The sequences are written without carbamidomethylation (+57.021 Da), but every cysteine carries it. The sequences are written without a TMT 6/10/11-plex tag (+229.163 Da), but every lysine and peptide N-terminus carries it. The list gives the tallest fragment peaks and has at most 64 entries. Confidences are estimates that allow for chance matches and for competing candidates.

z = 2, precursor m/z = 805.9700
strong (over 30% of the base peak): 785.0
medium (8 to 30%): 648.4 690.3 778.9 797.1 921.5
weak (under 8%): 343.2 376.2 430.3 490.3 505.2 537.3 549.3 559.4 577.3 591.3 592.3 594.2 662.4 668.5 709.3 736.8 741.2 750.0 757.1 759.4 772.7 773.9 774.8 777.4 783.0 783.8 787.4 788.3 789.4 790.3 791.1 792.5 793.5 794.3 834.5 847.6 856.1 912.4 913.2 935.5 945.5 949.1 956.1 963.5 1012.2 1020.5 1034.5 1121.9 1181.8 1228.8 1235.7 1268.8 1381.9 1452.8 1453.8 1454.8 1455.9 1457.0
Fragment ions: 376.2 (y_1+ +K) | 490.3 (y_2+ +N) | 591.3 (y_3+ +T) | 648.4 (y_4+ +G) | 834.5 (y_5+ +W) | 921.5 (y_6+ +S) | 1034.5 (y_7+ +L) | 1268.8 (y_9+ +SF) | 343.2 (b_1+ +L) | 430.3 (b_2+ +S) | 577.3 (b_3+ +F) | 690.3 (b_4+ +L) | 777.4 (b_5+ +S) | 963.5 (b_6+ +W) | 1020.5 (b_7+ +G) | 759.4 (b_5-H2O+) | 945.5 (b_6-H2O+) | 662.4 (a_4+) | 797.1 (precursor-H2O++)
Candidates:
  LSFLSWGTNK, probability 0.99
Formula: C70[13C]8H121N15[15N]2O19; Mass error: +1.3 ppm; Intensity explained: 31%; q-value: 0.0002; Measured neutral mass: 1609.925 Da; Order not fixed by the main ion series: none

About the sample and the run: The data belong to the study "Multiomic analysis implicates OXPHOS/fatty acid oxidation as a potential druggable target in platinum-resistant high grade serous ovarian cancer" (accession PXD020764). Source organism: Homo sapiens. The sample: material: cells; health: high grade serous ovarian cancer; extract: acetyl-lysine peptide enrichment (acetylome); multiplexed conditions: cell line pairs (platinum-sensitive and resistant), carboplatin 8 h, 24 h or vehicle, plus bridge channel. The proteins underwent trypsin digestion. Instrument used: Orbitrap Fusion. Fragmentation used: CID. Fragment m/z values are accurate only to about 0.5.